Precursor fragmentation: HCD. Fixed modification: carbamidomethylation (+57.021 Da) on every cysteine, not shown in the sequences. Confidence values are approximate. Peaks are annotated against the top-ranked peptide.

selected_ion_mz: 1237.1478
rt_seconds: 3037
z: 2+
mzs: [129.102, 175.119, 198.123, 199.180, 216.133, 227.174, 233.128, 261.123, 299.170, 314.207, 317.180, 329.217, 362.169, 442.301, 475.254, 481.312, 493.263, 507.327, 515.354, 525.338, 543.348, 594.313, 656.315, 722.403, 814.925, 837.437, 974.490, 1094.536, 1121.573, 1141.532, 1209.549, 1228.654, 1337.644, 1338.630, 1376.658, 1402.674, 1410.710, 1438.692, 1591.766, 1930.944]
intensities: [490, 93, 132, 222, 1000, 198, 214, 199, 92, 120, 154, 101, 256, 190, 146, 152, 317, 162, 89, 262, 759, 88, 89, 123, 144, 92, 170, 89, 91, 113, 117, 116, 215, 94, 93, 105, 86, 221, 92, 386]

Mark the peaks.
198.12 → internal SK-18
199.18 → a2
216.13 → internal SK
227.17 → b2
233.13 → internal PY-28
261.12 → internal PY
299.17 → internal SKT-18
314.21 → b3
317.18 → internal SKT
329.22 → internal LSK
362.17 → internal TPY
442.30 → b4
475.25 → y4-18
493.26 → y4
515.35 → a5
525.34 → b5-18
543.35 → b5
594.31 → y5
722.40 → y6
837.44 → y7
974.49 → y8
1591.77 → y13
1930.94 → y16

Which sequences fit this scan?
LLSKTPELNLDQFHDKTPYTI
Match confidence: 99%

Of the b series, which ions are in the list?
b2, b3, b4 and b5.

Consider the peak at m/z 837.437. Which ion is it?
The peak at m/z 837.437 is assigned to y7, which represents the last 7 residues (DKTPYTI), charge 1+.

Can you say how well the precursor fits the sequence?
-3.6 ppm, based on a calculated m/z of 1237.1523.

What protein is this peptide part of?
Calnexin (CANX, P27824), residues 167 to 187.